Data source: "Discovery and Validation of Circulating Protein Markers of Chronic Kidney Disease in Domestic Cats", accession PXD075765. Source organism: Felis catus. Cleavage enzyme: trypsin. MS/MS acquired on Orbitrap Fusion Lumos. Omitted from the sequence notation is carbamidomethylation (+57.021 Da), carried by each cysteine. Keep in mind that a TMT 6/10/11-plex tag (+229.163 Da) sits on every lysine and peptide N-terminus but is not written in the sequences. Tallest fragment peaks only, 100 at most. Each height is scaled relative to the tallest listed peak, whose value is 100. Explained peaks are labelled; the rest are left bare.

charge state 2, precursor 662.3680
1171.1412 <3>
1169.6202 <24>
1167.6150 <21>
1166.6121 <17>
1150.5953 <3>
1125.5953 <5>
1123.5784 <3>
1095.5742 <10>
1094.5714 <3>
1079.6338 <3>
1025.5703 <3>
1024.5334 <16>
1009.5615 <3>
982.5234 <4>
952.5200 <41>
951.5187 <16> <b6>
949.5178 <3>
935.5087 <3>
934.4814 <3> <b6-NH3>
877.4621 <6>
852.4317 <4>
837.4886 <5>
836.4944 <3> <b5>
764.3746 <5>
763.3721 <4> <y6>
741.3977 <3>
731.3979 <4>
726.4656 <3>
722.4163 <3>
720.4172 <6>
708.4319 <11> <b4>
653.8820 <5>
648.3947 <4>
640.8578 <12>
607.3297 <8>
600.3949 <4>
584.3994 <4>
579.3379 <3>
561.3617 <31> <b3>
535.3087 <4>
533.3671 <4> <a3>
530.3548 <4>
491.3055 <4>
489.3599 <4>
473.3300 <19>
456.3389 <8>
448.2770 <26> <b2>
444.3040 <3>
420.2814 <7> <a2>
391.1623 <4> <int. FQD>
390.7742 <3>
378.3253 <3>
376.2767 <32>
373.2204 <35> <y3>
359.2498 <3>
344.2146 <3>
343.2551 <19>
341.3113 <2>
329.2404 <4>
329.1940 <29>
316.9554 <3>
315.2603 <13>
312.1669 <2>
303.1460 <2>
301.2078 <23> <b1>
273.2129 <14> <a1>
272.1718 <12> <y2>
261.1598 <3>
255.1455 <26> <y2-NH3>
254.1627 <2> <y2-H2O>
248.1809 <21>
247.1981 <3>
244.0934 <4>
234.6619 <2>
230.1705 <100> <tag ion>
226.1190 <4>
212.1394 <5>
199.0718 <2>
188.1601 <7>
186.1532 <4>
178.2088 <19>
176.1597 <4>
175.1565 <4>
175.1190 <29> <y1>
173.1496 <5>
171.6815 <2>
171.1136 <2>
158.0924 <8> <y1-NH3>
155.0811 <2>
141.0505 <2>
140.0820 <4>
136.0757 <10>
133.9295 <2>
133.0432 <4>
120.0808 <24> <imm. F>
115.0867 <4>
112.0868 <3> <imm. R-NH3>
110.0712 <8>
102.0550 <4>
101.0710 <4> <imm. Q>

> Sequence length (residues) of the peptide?
A total of 9 residues.

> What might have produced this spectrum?
AFLFQDTPR [confident, 99%]

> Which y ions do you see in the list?
y1, y2, y3 and y6.

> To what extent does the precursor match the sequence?
The calculated m/z is 662.3666, so the error is +2.2 ppm.